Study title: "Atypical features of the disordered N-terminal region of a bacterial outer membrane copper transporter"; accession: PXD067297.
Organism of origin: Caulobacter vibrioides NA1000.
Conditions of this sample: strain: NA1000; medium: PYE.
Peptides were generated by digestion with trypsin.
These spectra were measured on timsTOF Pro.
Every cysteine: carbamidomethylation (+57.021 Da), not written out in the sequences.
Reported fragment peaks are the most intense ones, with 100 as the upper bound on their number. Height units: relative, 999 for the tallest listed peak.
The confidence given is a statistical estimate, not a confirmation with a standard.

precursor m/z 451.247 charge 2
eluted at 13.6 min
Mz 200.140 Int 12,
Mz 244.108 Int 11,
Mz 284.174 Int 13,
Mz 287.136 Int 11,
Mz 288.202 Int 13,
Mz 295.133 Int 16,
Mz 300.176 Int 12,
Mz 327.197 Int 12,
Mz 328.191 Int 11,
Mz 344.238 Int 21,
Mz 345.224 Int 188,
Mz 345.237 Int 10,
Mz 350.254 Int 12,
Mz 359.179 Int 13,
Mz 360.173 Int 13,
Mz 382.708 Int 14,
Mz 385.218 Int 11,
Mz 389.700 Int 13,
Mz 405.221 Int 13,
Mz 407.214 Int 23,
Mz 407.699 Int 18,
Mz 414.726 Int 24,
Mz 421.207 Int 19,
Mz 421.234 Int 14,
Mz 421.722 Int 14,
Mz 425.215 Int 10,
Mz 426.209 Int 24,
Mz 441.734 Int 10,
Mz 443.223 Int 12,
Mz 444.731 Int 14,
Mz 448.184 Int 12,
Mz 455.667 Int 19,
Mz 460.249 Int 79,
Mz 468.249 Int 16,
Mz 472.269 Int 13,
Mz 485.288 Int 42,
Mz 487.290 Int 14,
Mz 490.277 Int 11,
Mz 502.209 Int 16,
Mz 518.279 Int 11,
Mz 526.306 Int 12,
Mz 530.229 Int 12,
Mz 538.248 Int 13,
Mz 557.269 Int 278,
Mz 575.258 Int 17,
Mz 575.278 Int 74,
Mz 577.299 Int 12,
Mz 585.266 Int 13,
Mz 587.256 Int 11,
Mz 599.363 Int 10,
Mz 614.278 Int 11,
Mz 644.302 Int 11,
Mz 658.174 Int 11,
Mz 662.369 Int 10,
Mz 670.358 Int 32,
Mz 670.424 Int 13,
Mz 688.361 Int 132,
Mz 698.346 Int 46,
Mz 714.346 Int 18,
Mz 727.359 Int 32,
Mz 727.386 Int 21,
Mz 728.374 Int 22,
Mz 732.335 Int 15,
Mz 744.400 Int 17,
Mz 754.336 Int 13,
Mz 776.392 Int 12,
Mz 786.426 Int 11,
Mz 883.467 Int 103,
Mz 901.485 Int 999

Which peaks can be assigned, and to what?
901.485 parent; 557.269 b(5); 345.224 y(3); 688.361 y(6); 460.249 y(4); 575.278 y(5); 670.358 b(6); 443.223 y(4)-NH3; 385.218 int RID; 425.215 b(4)-NH3

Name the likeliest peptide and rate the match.
* GRIDDIGR	99%

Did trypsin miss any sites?
The peptide has 1, after R2.

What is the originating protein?
Cobalt-zinc-cadmium resistance protein czcA (CCNA_02473, A0A0H3CC70), residues 795 to 802.

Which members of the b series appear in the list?
b5 and b6.